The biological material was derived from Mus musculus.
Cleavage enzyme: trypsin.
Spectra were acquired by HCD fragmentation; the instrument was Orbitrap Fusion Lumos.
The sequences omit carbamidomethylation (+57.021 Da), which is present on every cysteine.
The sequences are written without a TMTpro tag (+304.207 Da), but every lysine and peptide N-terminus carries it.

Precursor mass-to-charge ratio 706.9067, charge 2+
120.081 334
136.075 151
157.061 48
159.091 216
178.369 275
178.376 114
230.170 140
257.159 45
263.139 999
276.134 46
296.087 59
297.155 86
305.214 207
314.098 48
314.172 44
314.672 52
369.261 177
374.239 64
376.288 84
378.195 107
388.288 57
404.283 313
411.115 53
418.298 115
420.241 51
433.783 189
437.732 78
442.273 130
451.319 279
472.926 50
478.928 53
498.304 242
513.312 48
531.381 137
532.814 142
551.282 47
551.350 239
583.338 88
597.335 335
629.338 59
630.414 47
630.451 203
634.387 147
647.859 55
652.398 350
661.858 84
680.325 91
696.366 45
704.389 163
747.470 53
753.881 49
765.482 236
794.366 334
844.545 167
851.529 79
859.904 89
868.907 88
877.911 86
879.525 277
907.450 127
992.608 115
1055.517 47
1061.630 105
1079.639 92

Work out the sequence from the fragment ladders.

The uncharged mass of the precursor at m/z 706.9067 (2+) is 1411.799 Da.

b ions read from the N-terminal end; the starting point is a proton (1.007):
b1 404.283: +403.276 = V with the terminal +304.21
b2 551.350: +147.067 = F
b3 652.398: +101.048 = T
b4 765.482: +113.084 = L/I
b5 879.525: +114.043 = N
b6 992.608: +113.083 = L/I
b7 1079.639: +87.031 = S
From the final b ion to the full peptide (MH+, water subtracted): 315.16 = an unresolved gap

What the steps support is VFTLNLS<gap 315.16>; they leave the rest open. L stands for leucine or isoleucine, which have the same mass.

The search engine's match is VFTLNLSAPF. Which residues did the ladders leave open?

- APF: calculated 315.158, observed 315.16
Its calculated mass is 1411.804 Da, and the precursor gives 1411.799.

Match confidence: confident
Peak identities: 120.081 (immonium F), 263.139 (y2), 305.214 (cleaved tag), 376.288 (a1), 404.283 (b1), 551.350 (b2), 634.387 (b3-H2O), 652.398 (b3), 747.470 (b4-H2O), 765.482 (b4), 851.529 (a5), 879.525 (b5), 992.608 (b6), 1061.630 (b7-H2O), 1079.639 (b7)